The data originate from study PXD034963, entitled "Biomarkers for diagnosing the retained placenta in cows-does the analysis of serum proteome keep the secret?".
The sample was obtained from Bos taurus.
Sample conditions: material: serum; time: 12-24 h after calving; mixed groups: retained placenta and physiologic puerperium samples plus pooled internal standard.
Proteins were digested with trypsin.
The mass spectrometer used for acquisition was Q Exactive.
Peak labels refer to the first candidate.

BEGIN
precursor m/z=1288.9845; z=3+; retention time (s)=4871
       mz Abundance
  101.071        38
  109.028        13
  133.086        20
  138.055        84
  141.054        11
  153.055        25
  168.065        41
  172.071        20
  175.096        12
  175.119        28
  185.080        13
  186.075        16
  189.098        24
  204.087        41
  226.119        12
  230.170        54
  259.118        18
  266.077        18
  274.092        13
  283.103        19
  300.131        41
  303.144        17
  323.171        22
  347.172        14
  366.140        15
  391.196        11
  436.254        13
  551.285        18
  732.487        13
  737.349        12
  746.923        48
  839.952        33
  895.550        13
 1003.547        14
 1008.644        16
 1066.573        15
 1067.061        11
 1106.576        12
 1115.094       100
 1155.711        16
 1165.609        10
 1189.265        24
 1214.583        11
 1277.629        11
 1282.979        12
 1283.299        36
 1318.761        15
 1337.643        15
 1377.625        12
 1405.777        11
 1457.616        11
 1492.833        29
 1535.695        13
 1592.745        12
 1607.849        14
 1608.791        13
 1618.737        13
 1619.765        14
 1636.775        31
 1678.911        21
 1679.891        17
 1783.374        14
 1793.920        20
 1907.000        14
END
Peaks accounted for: 175.119 = y1 +R, 732.487 = y4 +SK(+229.16)L, 895.550 = y5 +Y, 1008.644 = y6 +L, 1155.711 = y7 +F, 1318.761 = y8 +Y, 1405.777 = y9 +S, 1492.833 = y10 +S, 746.923 = y10^2, 1607.849 = y11 +D, 1678.911 = y12 +A, 839.952 = y12^2, 1793.920 = y13 +D, 1907.000 = y14 +L, 1066.573 = y16^2 +PQ, 1115.094 = y17^2 +P, 1165.609 = y18^2 +T, 1783.374 = y27^2, 1189.265 = y27^3, 172.071 = b2 +NG, 300.131 = b3 +Q, 1214.583 = b9, 1377.625 = b10 +Y, 1535.695 = b12 +GT, 1636.775 = b13 +T, 1106.576 = y17-NH3^2, 283.103 = b3-NH3, 1618.737 = b13-H2O, 1619.765 = b13-NH3, 1282.979 = parent-H2O^3, 1283.299 = parent-NH3^3, 226.119 = int. QP, 323.171 = int. PPQ, 436.254 = int. PPQL, 551.285 = int. PPQLD, 101.071 = Q immonium, 230.170 = tag ion
Ranked matches:
1. NGQPESEDK(+229.16)YGTTPPQLDADSSYFLYSK(+229.16)LR	secure, 99%
Mods: a TMT 6/10/11-plex tag on K9 and a TMT 6/10/11-plex tag on K28
Formula: C166[13C]8H264N40[15N]2O57
Calculated monoisotopic mass: 3863.9260 Da
Matched intensity: 62%
Backbone bonds with an ion: 19 of 29
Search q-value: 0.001